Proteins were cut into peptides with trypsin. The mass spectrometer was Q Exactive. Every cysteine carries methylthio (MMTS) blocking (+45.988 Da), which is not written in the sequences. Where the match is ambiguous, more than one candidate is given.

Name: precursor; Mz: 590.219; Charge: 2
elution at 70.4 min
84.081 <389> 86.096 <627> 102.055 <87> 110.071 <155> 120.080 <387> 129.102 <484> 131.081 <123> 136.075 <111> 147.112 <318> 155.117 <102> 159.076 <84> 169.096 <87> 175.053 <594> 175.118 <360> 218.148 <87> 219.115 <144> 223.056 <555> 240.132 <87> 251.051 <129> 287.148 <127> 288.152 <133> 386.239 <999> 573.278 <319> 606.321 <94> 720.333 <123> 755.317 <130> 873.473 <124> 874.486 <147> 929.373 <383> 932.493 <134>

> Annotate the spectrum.
y1 147.112; y2 218.148; y4 386.239; y6 606.321; y7 755.317; y9 929.373; b2 251.051; y1-18 129.102; a2 223.056; PAA internal 240.132; imm(K-17) 84.081; imm(Y) 136.075

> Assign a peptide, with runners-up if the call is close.
TCSSCGYPAAK
Chance of being right: 0.99

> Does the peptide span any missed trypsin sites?
No missed cleavages.

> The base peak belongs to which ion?
The peak at m/z 386.239 comes from y4, that is, the last 4 residues (PAAK), charge 1+.